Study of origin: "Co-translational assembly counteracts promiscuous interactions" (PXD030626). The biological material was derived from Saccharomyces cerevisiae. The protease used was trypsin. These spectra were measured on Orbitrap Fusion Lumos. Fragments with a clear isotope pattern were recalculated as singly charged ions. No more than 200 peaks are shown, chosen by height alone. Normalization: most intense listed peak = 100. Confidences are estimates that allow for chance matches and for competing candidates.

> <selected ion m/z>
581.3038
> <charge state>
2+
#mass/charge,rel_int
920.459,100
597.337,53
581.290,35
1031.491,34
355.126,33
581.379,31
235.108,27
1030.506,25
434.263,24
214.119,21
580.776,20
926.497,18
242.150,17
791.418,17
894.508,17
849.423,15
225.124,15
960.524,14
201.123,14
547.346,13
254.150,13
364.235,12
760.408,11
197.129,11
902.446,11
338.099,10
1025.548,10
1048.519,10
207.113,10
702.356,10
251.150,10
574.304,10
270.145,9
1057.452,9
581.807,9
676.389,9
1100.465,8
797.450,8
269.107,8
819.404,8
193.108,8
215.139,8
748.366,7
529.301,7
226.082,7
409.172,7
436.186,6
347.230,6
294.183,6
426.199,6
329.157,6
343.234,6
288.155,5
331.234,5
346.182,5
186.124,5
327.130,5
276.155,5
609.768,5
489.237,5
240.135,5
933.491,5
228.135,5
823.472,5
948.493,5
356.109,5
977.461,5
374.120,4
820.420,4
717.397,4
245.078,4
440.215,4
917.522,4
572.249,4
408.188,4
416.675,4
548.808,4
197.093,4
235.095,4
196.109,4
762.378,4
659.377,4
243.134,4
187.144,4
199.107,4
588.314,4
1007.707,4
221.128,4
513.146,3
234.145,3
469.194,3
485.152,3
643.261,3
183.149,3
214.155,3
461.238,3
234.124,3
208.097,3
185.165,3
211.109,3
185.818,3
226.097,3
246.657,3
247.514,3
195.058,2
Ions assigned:
- 347.230: y3 +SLK
- 434.263: y4 +S
- 547.346: y5 +I
- 676.389: y6 +E
- 791.418: y7 +D
- 920.459: y8 +E
- 1048.519: y9 +Q
- 242.150: b2 +LQ
- 902.446: y8-H2O
- 1030.506: y9-H2O
- 1031.491: y9-NH3
- 225.124: b2-NH3
- 469.194: b4-NH3
- 214.155: a2
- 270.145: internal ISS-H2O
- 288.155: internal ISS
- 356.109: internal EDE-H2O
- 374.120: internal EDE
Proposed sequence: LQEDEISSLK
Reliability: secure
PTMs: none | Molecular formula: C49H84N12O20 | Theoretical neutral mass: 1160.5925 Da | Cleavages seen: 7 of 9 | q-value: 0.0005 | From protein: Spindle pole body component 110 (SPC110, P32380) | Protein positions: 612-621 | Organism: Saccharomyces cerevisiae | Measured neutral mass: 1160.593 Da